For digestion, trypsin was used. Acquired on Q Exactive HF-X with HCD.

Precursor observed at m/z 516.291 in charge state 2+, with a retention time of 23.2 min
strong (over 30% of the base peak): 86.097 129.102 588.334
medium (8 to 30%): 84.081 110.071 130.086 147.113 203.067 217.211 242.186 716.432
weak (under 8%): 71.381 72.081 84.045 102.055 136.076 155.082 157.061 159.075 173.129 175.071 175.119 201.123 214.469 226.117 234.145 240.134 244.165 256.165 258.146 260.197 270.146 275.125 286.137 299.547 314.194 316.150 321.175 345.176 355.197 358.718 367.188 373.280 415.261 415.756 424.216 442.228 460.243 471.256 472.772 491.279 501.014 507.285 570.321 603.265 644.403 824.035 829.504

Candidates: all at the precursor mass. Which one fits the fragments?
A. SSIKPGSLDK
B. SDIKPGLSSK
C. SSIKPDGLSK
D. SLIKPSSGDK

It is B, SDIKPGLSSK. Matching b and y ions: 4 for A, 12 for B, 4 for C and 3 for D.

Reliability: 0.99
What each peak is:
- 84.081: immonium K-NH3
- 86.097: immonium L/I
- 129.102: y1-H2O
- 130.086: y1-NH3
- 147.113: y1
- 155.082: int. PG
- 173.129: int. LS-CO
- 175.071: a2
- 201.123: int. LS
- 203.067: b2
- 234.145: y2
- 240.134: int. GLS-H2O
- 242.186: int. IK
- 258.146: int. GLS
- 316.150: b3
- 321.175: y3
- 345.176: int. GLSS
- 355.197: int. PGLS
- 358.718: y7++
- 415.261: y8++
- 442.228: int. PGLSS
- 472.772: y9++
- 491.279: y5
- 507.285: prec-H2O++
- 570.321: y6-H2O
- 588.334: y6
- 716.432: y7
- 829.504: y8